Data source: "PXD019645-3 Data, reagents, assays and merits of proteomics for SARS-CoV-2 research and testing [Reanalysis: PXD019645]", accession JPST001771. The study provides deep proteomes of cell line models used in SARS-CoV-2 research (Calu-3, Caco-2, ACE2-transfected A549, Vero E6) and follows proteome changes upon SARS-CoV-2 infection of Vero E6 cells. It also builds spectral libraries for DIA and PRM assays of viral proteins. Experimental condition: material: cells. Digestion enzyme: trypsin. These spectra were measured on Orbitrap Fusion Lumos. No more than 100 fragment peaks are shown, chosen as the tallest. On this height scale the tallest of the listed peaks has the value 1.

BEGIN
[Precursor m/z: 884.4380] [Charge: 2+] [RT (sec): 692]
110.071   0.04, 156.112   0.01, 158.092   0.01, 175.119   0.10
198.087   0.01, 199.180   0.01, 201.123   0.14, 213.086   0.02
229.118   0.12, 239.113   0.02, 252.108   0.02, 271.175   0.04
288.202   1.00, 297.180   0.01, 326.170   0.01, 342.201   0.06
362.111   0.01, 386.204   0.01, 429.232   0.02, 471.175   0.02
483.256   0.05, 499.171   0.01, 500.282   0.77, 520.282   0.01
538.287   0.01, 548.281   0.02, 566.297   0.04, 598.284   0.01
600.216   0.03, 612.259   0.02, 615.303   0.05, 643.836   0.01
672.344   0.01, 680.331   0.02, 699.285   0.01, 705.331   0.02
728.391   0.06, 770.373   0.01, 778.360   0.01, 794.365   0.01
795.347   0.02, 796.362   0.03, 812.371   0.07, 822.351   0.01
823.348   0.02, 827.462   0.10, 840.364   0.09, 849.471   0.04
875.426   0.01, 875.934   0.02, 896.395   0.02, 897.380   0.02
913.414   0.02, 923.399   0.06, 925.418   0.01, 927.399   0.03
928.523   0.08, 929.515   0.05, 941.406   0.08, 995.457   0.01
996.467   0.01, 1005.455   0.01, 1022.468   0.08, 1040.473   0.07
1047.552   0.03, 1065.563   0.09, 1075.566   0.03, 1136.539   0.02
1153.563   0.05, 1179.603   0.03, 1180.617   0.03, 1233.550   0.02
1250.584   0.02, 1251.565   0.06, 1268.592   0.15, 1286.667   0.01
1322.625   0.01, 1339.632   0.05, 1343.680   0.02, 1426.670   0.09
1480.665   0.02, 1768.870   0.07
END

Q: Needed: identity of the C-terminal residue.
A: Arginine, R.

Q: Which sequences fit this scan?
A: DLLSC(+57.02)NHTVLDPDLR
Confidence: very high

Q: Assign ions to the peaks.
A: 175.12 y1, 288.20 y2, 500.28 y4, 615.30 y5, 728.39 y6, 827.46 y7, 1065.56 y9, 1179.60 y10, 1339.63 y11, 1426.67 y12, 770.37 y13^2+, 229.12 b2, 342.20 b3, 429.23 b4, 840.36 b7, 941.41 b8, 1040.47 b9, 1153.56 b10, 1268.59 b11, 1480.67 b13, 158.09 y1-NH3, 271.18 y2-NH3, 386.20 y3-NH3, 483.26 y4-NH3, 598.28 y5-NH3, 1047.55 y9-H2O, 1322.63 y11-NH3, 705.33 y12-NH3^2+, 822.35 b7-H2O, 823.35 b7-NH3, 923.40 b8-H2O, 1022.47 b9-H2O, 1136.54 b10-NH3, 1250.58 b11-H2O, 1251.57 b11-NH3, 201.12 a2, 812.37 a7, 913.41 a8, 875.43 precursor-H2O^2+, 875.93 precursor-NH3^2+, 213.09 internal DP, 239.11 internal HT, 252.11 internal NH, 326.17 internal LDP, 362.11 internal SC(+57.02)N, 499.17 internal SC(+57.02)NH, 110.07 imm. H

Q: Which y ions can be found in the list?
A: y1, y2, y4, y5, y6, y7, y9, y10, y11, y12 and y13.